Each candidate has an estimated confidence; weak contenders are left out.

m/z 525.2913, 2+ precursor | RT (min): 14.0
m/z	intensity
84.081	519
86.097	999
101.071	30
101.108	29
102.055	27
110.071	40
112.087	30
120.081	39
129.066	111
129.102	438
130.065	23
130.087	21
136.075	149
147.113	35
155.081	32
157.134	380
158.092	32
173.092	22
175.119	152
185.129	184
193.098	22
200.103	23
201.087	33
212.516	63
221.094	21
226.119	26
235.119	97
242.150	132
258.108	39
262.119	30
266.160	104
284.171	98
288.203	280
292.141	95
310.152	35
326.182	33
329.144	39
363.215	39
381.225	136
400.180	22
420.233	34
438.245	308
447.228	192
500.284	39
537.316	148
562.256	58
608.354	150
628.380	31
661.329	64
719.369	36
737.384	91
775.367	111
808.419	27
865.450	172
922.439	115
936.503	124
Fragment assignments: y_1 at 147.11 | y_2 at 284.17 | y_3 at 381.23 | y_4 at 438.25 | y_5 at 537.32 | y_6 at 608.35 | y_7 at 737.38 | y_8 at 808.42 | y_9 at 865.45 | y_10 at 936.50 | b_2 at 185.13 | b_3 at 242.15 | y_1-H2O at 129.10 | y_1-NH3 at 130.09 | y_2-H2O at 266.16 | y_3-H2O at 363.22 | y_4-H2O at 420.23 | a_2 at 157.13 | int AG-CO at 101.07 | int AG at 129.07 | int GP at 155.08 | int AE-CO at 173.09 | int AGA at 200.10 | int AE at 201.09 | int PH at 235.12 | int GAE at 258.11 | int GPH at 292.14 | int AGAE at 329.14 | imm K-NH3 at 84.08 | imm L/I at 86.10 | imm K at 101.11 | imm E at 102.06 | imm H at 110.07
Best candidate: IAGAEAVGPHK
Confidence: almost certain
Lower-ranked matches: n/a
PTMs: none | Molecular formula: C46H76N14O14 | Calculated monoisotopic mass: 1048.5665 Da | Error: +1.4 ppm | Matched intensity: 75% | Cleavages seen: 10 of 10 | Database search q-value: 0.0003 | Order not shown by the fragments: none

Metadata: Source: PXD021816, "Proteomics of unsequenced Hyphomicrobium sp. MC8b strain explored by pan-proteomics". Origin (species): Hyphomicrobium sp. MC8b. Conditions of this sample: strain: MC8b; material: cells; medium: mineral minimal medium; time: exponential phase; genome: PRJEB40967. Proteolysis: trypsin. Analysis was carried out on Q Exactive HF.